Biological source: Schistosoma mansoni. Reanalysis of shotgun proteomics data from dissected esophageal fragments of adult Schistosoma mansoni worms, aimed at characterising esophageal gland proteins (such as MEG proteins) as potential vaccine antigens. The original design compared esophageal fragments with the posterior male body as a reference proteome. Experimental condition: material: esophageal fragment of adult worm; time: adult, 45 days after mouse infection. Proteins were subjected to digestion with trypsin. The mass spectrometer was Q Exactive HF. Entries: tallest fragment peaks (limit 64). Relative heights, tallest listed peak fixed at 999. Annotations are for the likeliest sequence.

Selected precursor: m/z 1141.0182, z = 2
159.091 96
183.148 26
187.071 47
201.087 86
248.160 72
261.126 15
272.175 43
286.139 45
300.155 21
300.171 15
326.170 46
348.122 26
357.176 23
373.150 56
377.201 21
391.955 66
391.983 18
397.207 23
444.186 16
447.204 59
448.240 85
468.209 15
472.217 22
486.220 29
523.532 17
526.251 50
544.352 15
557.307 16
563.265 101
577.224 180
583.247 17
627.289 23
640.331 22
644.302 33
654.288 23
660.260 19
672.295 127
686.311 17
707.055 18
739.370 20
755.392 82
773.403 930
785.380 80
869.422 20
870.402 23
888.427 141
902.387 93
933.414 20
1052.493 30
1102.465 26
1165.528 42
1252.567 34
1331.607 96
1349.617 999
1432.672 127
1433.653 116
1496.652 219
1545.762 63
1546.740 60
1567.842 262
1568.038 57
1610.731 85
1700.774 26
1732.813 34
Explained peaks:
* 159.091 = immonium W
* 187.071 = internal GE
* 201.087 = b2
* 248.160 = y2
* 261.126 = internal IM[Oxidation]
* 272.175 = internal WI-CO
* 286.139 = internal EVG
* 300.155 = b3
* 300.171 = internal WI
* 326.170 = internal DPI
* 357.176 = b4
* 373.150 = internal GEW
* 377.201 = y3
* 397.207 = internal PIDA
* 447.204 = internal WIM[Oxidation]
* 448.240 = y4
* 468.209 = b5-H2O
* 472.217 = internal VGEW
* 486.220 = b5
* 526.251 = internal PIDAE
* 563.265 = y5
* 577.224 = internal PSNYD
* 644.302 = a6
* 654.288 = b6-H2O
* 672.295 = b6
* 755.392 = y7-H2O
* 773.403 = y7
* 785.380 = b7
* 888.427 = y8
* 1165.528 = y10
* 1252.567 = y11
* 1331.607 = y12-H2O
* 1349.617 = y12
* 1496.652 = y13
* 1700.774 = b15-H2O
Proposed sequence: AEVGEWIM[Oxidation]PSNYDPIDAETK
Confidence: 0.99
Molecular formula: C100H149N23O36S
Monoisotopic mass: 2280.0256 Da
Mass error: -1.7 ppm
Bond coverage: 15 of 19
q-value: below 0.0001
Neutral mass: 2280.022 Da
Stretches of unproven order: A1-E2, N11-Y12, P14-I15, T19-K20